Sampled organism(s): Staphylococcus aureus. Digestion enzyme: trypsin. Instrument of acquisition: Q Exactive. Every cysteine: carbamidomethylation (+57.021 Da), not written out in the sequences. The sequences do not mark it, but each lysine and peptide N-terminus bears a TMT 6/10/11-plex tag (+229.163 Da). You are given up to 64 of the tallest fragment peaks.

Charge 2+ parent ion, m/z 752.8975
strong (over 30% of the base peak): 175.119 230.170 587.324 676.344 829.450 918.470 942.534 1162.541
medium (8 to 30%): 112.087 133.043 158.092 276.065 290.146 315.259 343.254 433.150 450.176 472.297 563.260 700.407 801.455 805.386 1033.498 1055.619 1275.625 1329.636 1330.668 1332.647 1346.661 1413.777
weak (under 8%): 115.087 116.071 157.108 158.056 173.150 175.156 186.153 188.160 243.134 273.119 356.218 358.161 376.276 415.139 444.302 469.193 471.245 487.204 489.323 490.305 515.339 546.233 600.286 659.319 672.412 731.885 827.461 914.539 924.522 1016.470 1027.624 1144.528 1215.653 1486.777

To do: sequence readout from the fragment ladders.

From precursor m/z 752.8975 and charge 2+, the neutral mass comes to 1503.780 Da.

Reading from the C-terminal end, the y series starts at water plus a proton (19.018):
y1 175.119: +156.101 = R
y2 290.146: +115.027 = D
y3 450.176: +160.030 = C(+57.02)
y4 563.260: +113.084 = L/I
y5 676.344: +113.084 = L/I
y6 805.386: +129.042 = E
y7 918.470: +113.084 = L/I
y8 1033.498: +115.028 = D
y9 1162.541: +129.043 = E
MH+ - last y ion: 342.25 = L/I with the terminal +229.16

b series, N-terminal residue first, counted from a proton (1.007):
b1 343.254: +342.247 = L/I with the terminal +229.16
b2 472.297: +129.043 = E
b3 587.324: +115.027 = D
b4 700.407: +113.083 = L/I
b5 829.450: +129.043 = E
b6 942.534: +113.084 = L/I
b7 1055.619: +113.085 = L/I
b8 1215.653: +160.034 = C(+57.02)
b9 1330.668: +115.015 = D
From the last b ion to the whole peptide (MH+ - H2O): 156.11 = R

The peptide that matches is LEDIELICDR, with a calculated mass of 1503.781 Da. Note that the steps do not separate L from I.

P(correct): 99%
Peak annotations: 112.087 [imm. R-NH3]; 133.043 [imm. C(cam)]; 157.108 [y1-H2O]; 158.092 [y1-NH3]; 175.119 [y1]; 230.170 [cleaved tag]; 243.134 [int. IE]; 273.119 [y2-NH3]; 276.065 [int. CD]; 290.146 [y2]; 315.259 [a1]; 343.254 [b1]; 356.218 [int. IEL]; 358.161 [int. EDI]; 433.150 [y3-NH3]; 444.302 [a2]; 450.176 [y3]; 471.245 [int. DIEL]; 472.297 [b2]; 487.204 [int. EDIE]; 546.233 [y4-NH3]; 563.260 [y4]; 587.324 [b3]; 659.319 [y5-NH3]; 672.412 [a4]; 676.344 [y5]; 700.407 [b4]; 801.455 [a5]; 805.386 [y6]; 829.450 [b5]; 914.539 [a6]; 918.470 [y7]; 924.522 [b6-H2O]; 942.534 [b6]; 1016.470 [y8-NH3]; 1027.624 [a7]; 1033.498 [y8]; 1055.619 [b7]; 1144.528 [y9-H2O]; 1162.541 [y9]; 1215.653 [b8]; 1330.668 [b9]